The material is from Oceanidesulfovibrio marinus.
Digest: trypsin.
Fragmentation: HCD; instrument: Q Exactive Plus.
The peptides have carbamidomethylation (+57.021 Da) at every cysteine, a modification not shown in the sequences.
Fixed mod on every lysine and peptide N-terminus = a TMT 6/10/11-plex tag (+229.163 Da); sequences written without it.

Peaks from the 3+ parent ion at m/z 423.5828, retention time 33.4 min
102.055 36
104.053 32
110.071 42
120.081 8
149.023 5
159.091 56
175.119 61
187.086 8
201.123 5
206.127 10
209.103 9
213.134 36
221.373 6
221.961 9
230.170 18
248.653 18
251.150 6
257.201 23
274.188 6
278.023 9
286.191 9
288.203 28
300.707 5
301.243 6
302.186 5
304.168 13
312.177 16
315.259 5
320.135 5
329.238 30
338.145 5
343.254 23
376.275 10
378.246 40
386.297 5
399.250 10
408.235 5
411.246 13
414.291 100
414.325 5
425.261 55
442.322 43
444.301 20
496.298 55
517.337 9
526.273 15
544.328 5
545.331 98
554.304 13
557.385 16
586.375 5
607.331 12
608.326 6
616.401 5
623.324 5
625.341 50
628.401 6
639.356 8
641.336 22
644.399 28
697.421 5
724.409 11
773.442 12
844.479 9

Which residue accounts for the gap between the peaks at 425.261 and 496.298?
Delta = 71.037; match: alanine (A) (residue mass 71.037).

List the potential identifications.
{"LAMVEAHLR": 0.99}

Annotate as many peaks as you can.
102.055 -> imm E; 104.053 -> imm M; 110.071 -> imm H; 175.119 -> y(1); 209.103 -> int(AH); 213.134 -> y(3)++; 230.170 -> intact tag; 248.653 -> y(4)++; 251.150 -> int(HL); 288.203 -> y(2); 304.168 -> y(5)-H2O++; 315.259 -> a(1); 320.135 -> int(EAH-H2O); 338.145 -> int(EAH); 343.254 -> b(1); 386.297 -> a(2); 408.235 -> y(3)-NH3; 414.291 -> b(2); 425.261 -> y(3); 496.298 -> y(4); 517.337 -> a(3); 545.331 -> b(3); 607.331 -> y(5)-H2O; 616.401 -> a(4); 625.341 -> y(5); 644.399 -> b(4); 724.409 -> y(6); 773.442 -> b(5); 844.479 -> b(6)

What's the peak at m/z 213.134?
The peak at m/z 213.134 belongs to y(3)++, i.e. the last 3 residues (HLR), charge 2+.